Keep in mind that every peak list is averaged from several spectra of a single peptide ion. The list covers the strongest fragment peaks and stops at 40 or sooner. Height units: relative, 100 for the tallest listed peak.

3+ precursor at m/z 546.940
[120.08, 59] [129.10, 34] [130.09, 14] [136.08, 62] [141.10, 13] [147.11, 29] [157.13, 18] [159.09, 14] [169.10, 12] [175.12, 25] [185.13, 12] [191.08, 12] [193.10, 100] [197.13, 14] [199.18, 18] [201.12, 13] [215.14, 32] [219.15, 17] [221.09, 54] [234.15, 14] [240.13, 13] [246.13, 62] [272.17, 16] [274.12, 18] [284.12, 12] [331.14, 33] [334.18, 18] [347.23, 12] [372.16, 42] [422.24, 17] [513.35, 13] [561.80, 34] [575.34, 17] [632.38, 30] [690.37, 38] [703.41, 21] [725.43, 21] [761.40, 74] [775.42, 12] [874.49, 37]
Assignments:
- y1, 175.12
- y2, 272.17
- y4, 513.35
- y6, 725.43
- y10 2+, 561.80
- b2, 274.12
- b3, 331.14
- a2, 246.13
- int. PAD, 284.12
- imm. W, 159.09
Sequence: C[Carbamidomethyl]LGWPADNPDLKPR
Confidence: high
Modifications: carbamidomethylation on C1; Molecular formula: C72H111N21O21S; Calculated mass: 1637.7984 Da; Intensity explained: 22%; Bonds covered: 7 of 13; Protein match: Oxygen-insensitive NADPH nitroreductase (nfsA, P17117); Position in protein: 156-169; Order not shown by the fragments: C1-L2, P5-N8, P9-D10, L11-K12

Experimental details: The sample originates from Escherichia coli. The spectra were recorded with HCD fragmentation.